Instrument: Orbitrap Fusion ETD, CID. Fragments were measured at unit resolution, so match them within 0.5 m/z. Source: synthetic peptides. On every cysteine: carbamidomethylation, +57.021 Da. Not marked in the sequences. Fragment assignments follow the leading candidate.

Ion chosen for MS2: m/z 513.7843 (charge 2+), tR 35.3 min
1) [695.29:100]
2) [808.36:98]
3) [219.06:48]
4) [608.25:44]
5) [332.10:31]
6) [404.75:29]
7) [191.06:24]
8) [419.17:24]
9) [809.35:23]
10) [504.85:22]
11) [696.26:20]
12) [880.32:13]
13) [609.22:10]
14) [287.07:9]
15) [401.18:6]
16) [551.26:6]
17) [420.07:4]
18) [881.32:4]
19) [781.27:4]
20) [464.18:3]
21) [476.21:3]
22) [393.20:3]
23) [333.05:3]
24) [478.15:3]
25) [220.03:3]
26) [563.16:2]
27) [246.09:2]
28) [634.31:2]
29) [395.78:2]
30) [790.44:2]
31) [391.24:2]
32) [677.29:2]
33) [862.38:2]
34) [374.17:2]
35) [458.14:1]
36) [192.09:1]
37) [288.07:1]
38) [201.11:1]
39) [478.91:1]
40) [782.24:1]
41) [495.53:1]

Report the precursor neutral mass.
1025.554 Da, where the mass equals 2 times (m/z − 1.00728).

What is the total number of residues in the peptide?
A total of 10 residues.

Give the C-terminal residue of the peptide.
Lysine (K).

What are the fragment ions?
y2 +VK = 246.09, y3 +F = 393.20, y4 +A = 464.18, y5 +S = 551.26, y6 +G = 608.25, y7 +S = 695.29, y8 +I = 808.36, y8++ = 404.75, y9++ +F = 478.15, b2 +AF = 219.06, b3 +I = 332.10, b4 +S = 419.17, b5 +G = 476.21, b6 +S = 563.16, b7 +A = 634.31, b8 +F = 781.27, b9 +V = 880.32, y7-H2O = 677.29, b4-H2O = 401.18, b5-H2O = 458.14, b9-H2O = 862.38, a2 = 191.06, precursor-H2O++ = 504.85, b4 M+1 = 420.07, y6 M+1 = 609.22, y7 M+1 = 696.26, b8 M+1 = 782.24, y8 M+1 = 809.35, b9 M+1 = 881.32

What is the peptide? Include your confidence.
AFISGSAFVK
ID confidence: 0.99

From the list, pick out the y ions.
y2, y3, y4, y5, y6, y7, y8 and y9.

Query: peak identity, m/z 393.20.
You are looking at y3 at m/z 393.20, which corresponds to the last 3 residues (FVK), charge 1+.

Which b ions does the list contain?
b2, b3, b4, b5, b6, b7, b8 and b9.

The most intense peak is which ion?
Assignment for m/z 695.29: y7, i.e. the last 7 residues (SGSAFVK), charge 1+.